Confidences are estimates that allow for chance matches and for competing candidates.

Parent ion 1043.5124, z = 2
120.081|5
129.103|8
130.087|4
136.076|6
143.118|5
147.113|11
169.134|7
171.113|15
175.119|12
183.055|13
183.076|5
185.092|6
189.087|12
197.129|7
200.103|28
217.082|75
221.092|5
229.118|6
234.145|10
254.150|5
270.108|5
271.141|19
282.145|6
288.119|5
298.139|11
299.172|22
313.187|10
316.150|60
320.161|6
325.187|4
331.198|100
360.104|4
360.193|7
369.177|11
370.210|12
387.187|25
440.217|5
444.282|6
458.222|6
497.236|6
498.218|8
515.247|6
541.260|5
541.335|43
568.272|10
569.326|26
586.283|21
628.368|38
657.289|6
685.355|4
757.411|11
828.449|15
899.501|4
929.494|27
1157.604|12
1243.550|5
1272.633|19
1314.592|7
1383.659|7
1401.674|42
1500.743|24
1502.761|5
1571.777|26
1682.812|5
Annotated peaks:
* 147.113 = y1
* 234.145 = y2
* 331.198 = y3
* 444.282 = y4
* 541.335 = y5
* 628.368 = y6
* 757.411 = y7
* 828.449 = y8
* 929.494 = y9
* 1157.604 = y11
* 1272.633 = y12
* 1401.674 = y13
* 1500.743 = y14
* 1571.777 = y15
* 217.082 = b2
* 316.150 = b3
* 387.187 = b4
* 515.247 = b5
* 586.283 = b6
* 685.355 = b7
* 129.103 = y1-H2O
* 130.087 = y1-NH3
* 313.187 = y3-H2O
* 1383.659 = y13-H2O
* 1682.812 = y16-NH3
* 298.139 = b3-H2O
* 369.177 = b4-H2O
* 497.236 = b5-H2O
* 498.218 = b5-NH3
* 568.272 = b6-H2O
* 189.087 = a2
* 143.118 = VA-CO internal
* 171.113 = VA internal
* 185.092 = SP internal
* 200.103 = AQ internal
* 229.118 = EV internal
* 270.108 = AES-H2O internal
* 271.141 = AQA internal
* 288.119 = AES internal
* 299.172 = VAQ internal
* 360.104 = EDD internal
* 370.210 = VAQA internal
Candidate sequences:
1) SEVAQAVEDDITAESPLPSK	99%
Mods: none
Formula: C88H144N22O36
Calculated monoisotopic mass: 2085.0114 Da
Precursor error: -0.5 ppm
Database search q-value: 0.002
Protein: Mediator of DNA damage checkpoint protein 1 (LOC118266838, A0A9R0E560)
Location: 1048-1067

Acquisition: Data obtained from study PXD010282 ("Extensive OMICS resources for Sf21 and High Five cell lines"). Species listed for the study: Spodoptera frugiperda and Trichoplusia ni. Experimental condition: strain: Sf21; material: cells; extract: tryptic peptides, high pH reversed-phase prefractionated; method: MaxQuant Andromeda peak list, HCD FTMS. The peptides result from digestion with trypsin. Processing: isotope clusters collapsed and converted to charge 1; other peaks left as measured.